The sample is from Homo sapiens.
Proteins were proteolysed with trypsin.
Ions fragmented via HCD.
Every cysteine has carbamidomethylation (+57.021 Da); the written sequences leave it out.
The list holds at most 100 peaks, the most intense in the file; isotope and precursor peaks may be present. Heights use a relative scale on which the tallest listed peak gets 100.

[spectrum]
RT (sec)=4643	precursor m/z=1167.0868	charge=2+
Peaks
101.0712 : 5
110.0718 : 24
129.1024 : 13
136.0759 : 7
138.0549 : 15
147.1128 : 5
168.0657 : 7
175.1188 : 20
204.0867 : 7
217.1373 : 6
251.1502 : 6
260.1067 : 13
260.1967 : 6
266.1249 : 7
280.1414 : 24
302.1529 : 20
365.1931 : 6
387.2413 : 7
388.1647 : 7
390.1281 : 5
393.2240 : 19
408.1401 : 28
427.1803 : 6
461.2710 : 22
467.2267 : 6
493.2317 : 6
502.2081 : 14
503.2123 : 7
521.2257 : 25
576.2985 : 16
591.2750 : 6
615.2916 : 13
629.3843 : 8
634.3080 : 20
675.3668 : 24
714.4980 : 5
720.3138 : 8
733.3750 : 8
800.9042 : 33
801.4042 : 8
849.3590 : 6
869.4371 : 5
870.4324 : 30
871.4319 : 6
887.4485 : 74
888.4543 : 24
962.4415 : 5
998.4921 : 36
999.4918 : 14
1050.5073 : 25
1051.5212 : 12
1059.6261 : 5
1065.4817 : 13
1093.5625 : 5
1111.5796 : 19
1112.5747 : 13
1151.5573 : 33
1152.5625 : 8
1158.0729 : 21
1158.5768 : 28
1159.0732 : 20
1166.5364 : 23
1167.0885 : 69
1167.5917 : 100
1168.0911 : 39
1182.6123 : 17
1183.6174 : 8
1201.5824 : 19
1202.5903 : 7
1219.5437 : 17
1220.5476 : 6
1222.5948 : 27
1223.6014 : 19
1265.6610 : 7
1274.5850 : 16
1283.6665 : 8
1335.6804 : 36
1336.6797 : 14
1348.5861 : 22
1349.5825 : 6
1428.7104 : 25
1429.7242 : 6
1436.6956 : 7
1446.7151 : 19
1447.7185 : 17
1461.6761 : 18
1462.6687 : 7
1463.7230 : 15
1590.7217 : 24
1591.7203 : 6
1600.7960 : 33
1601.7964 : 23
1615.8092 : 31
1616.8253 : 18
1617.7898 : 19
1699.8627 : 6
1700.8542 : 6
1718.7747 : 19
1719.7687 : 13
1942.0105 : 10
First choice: EYDLIVHQLATYPDVN[Deamidated]NSIK
Estimated confidence: very high, 98%
Modifications: deamidation on N16 | Chemical formula: C105H161N25O35 | Protein: Vacuolar protein sorting-associated protein 26A (VPS26A, O75436) | Organism: Homo sapiens
Labelled peaks:
147.1128  y1 +K
260.1967  y2 +I
461.2710  y4 +NS
576.2985  y5 +N[Deamidated]
675.3668  y6 +V
887.4485  y8 +PD
1050.5073  y9 +Y
1151.5573  y10 +T
1222.5948  y11 +A
1335.6804  y12 +L
1463.7230  y13 +Q
1600.7960  y14 +H
800.9042  y14^2+
1699.8627  y15 +V
408.1401  b3 +EYD
521.2257  b4 +L
634.3080  b5 +I
733.3750  b6 +V
870.4324  b7 +H
998.4921  b8 +Q
1111.5796  b9 +L
1182.6123  b10 +A
1283.6665  b11 +T
1446.7151  b12 +Y
129.1024  y1-18
869.4371  y8-18
390.1281  b3-18
1093.5625  b9-18
1265.6610  b11-18
1428.7104  b12-18
493.2317  a4
1158.0729  precursor-18^2+
1167.0885  precursor^2+
266.1249  internal HQ
365.1931  internal VHQ
427.1803  internal PDVN[Deamidated]
101.0712  Imm-Q
110.0718  Imm-H
136.0759  Imm-Y
801.4042  y14^2+ isotope
871.4319  b7 isotope
888.4543  y8 isotope
999.4918  b8 isotope
1112.5747  b9 isotope
1152.5625  y10 isotope
1158.5768  precursor-18^2+ isotope
1159.0732  precursor-18^2+ 2nd isotope
1167.5917  precursor^2+ isotope
1168.0911  precursor^2+ 2nd isotope
1183.6174  b10 isotope
1223.6014  y11 isotope
1336.6797  y12 isotope
1429.7242  b12-18 isotope
1447.7185  b12 isotope
1601.7964  y14 isotope
1700.8542  y15 isotope